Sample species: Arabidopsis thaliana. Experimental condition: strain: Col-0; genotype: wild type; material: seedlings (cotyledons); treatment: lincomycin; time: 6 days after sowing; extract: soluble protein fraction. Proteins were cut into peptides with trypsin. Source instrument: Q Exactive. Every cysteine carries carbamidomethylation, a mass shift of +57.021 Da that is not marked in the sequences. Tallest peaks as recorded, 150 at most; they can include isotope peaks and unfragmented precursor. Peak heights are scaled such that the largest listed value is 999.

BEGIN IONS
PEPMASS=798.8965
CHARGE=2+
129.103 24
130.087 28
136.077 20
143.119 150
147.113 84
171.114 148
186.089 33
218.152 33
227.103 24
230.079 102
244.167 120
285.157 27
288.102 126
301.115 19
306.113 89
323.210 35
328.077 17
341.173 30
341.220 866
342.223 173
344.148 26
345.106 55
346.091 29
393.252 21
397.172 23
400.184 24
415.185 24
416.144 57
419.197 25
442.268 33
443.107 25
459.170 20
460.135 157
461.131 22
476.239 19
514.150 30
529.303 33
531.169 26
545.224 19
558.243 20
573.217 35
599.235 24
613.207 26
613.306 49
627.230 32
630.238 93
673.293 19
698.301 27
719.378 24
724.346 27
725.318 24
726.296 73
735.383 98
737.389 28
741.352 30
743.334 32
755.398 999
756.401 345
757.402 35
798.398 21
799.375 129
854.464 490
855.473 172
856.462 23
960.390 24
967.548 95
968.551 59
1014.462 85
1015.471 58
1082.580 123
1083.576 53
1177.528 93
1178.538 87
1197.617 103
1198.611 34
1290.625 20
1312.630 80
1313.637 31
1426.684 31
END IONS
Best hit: VANDDDIVPESTPPK (confidence 0.99)
Modified residues: none | Calculated mass: 1595.7679 Da | Matched intensity: 78% | Bonds covered: 12 of 14 | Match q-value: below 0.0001 | Precursor neutral mass: 1595.778 Da | Order taken from the database: V1-A2, P9-E10
Fragment ions: 129.103 y1-18, 130.087 y1-17, 143.119 a2, 147.113 y1, 171.114 b2, 186.089 int(AN), 227.103 int(PE), 230.079 int(ND), 244.167 y2, 285.157 b3, 301.115 int(AND), 323.210 y3-18, 341.220 y3, 342.223 y3 iso1, 344.148 int(DDI), 345.106 int(NDD), 346.091 int(DDD), 400.184 b4, 415.185 int(PEST), 416.144 int(ANDD), 442.268 y4, 460.135 int(NDDD), 529.303 y5, 613.207 b6-17, 630.238 b6, 725.318 b7-18, 726.296 b7-17, 737.389 y7-18, 743.334 b7, 755.398 y7, 756.401 y7 iso1, 757.402 y7 iso2, 854.464 y8, 855.473 y8 iso1, 967.548 y9, 968.551 y9 iso1, 1082.580 y10, 1083.576 y10 iso1, 1197.617 y11, 1198.611 y11 iso1, 1312.630 y12, 1313.637 y12 iso1, 1426.684 y13